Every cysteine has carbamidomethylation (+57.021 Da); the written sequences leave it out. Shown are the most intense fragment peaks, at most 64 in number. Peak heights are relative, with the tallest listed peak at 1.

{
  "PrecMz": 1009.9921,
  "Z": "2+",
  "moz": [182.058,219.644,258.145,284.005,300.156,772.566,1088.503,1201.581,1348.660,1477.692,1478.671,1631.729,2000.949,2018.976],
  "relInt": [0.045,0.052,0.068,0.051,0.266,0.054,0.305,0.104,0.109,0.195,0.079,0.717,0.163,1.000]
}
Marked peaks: 1088.503 -> y10; 1201.581 -> y11 +I; 1348.660 -> y12 +F; 1477.692 -> y13 +E; 300.156 -> b3 +LAD; 1631.729 -> b15; 258.145 -> y2-NH3; 2018.976 -> precursor
Interpretation: LADLEEFISGPNHADIQK plus a sodium ion in place of a proton (+21.982 Da), site not determined
Confidence in the match: weak, 40%
Observed mass: 2017.970 Da

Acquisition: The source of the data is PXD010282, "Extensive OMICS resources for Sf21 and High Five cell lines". Species listed for the study: Spodoptera frugiperda and Trichoplusia ni. Enzymatic digestion was performed using trypsin. Charge deconvolution was applied to those fragments whose charge was readable.